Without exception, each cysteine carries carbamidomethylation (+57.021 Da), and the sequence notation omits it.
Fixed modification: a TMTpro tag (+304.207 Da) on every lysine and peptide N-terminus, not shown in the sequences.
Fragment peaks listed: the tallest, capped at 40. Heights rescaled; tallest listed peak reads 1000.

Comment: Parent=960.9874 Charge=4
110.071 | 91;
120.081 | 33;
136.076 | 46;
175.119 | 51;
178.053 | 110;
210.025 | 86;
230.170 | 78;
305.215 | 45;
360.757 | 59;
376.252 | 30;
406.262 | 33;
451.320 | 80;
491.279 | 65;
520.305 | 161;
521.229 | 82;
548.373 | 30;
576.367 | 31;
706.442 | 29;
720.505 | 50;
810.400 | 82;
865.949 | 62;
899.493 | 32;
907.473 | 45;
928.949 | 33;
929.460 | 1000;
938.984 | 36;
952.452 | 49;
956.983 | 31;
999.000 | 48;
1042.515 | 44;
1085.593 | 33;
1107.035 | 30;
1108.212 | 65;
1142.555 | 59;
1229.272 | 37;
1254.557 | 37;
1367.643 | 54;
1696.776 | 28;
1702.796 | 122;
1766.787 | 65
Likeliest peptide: TNPPGQSVSANTVAESHEGEFGCTLMDLRK
Posterior probability: 0.90
Modified residues: only the fixed ones
Chemical formula: C150[13C]14H264N42[15N]4O55S2
Calculated monoisotopic mass: 3839.9068 Da
Source protein: Plasma membrane calcium-transporting ATPase 4 (Atp2b4, Q6Q477)
Protein's organism: Mus musculus
Precursor neutral mass: 3839.920 Da
Residues whose order the peaks leave open: P3-Q6, S7-V8, S9-V13, H17-E18, G19-D27, L28-R29
Annotation:
| m/z | ion |
|---|---|
| 110.071 | Imm-H |
| 120.081 | Imm-F |
| 305.215 | whole tag |
| 360.757 | y3++ |
| 406.262 | b1 |
| 451.320 | y1 |
| 520.305 | b2 |
| 720.505 | y3 |
| 865.949 | y12++ |
| 899.493 | b6 |
| 999.000 | y14++ |
| 1042.515 | y15++ |
| 1085.593 | b8 |
| 1107.035 | y16++ |
| 1142.555 | y17++ |

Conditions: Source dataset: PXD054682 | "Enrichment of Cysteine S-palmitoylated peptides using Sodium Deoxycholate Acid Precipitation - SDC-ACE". Species in the dataset: Acyrthosiphon pisum and Mus musculus. Recorded for this sample: material: tissue membrane protein fraction (pooled TMT mix of six tissues); tmt channels: kidney, heart, brain, liver, brown adipose tissue, white adipose tissue (2 replicates each), tissue mixture; extract: SDC-ACE enriched de-palmitoylated peptides; method: TMTpro labelling, high pH RP fractionation, Orbitrap Exploris 480, HCD; fraction: high pH fraction 05. The digestion used trypsin. Ion dissociation was performed by HCD.